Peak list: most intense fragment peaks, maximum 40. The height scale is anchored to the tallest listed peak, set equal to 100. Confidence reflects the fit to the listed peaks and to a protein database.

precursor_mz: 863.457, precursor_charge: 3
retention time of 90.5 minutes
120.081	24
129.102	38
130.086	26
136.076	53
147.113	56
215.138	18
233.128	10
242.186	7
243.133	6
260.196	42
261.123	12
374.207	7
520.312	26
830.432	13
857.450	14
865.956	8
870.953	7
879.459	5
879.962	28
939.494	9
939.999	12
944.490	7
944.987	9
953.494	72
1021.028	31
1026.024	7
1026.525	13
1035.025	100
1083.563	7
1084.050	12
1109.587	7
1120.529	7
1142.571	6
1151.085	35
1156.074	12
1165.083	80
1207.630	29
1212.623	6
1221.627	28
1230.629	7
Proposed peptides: {"EIESAYGVRDRGNVIVFYPYLK": "probable, 90%"}
Monoisotopic mass: 2587.3435 Da | Explained intensity: 80% | Backbone bonds with an ion: 7 of 21 | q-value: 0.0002 | Neutral mass: 2587.349 Da
Peak identities:
- 120.08: imm F
- 129.10: y1-H2O
- 130.09: y1-NH3
- 136.08: imm Y
- 147.11: y1
- 215.14: a2
- 233.13: internal YP-CO
- 242.19: y2-H2O
- 243.13: b2
- 260.20: y2
- 261.12: internal YP
- 374.21: internal PYL
- 520.31: y4
- 857.45: precursor-H2O^3
- 870.95: b16-H2O^2
- 879.96: b16^2
- 944.49: b17-H2O^2
- 944.99: b17-NH3^2
- 953.49: b17^2
- 1026.02: b18-H2O^2
- 1026.53: b18-H2O^2 isotope
- 1035.03: b18^2
- 1120.53: b10
- 1156.07: b20-H2O^2
- 1165.08: b20^2
- 1212.62: b21-H2O^2
- 1221.63: b21^2

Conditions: The protease used was trypsin. These are HCD spectra acquired on Orbitrap Exploris 480.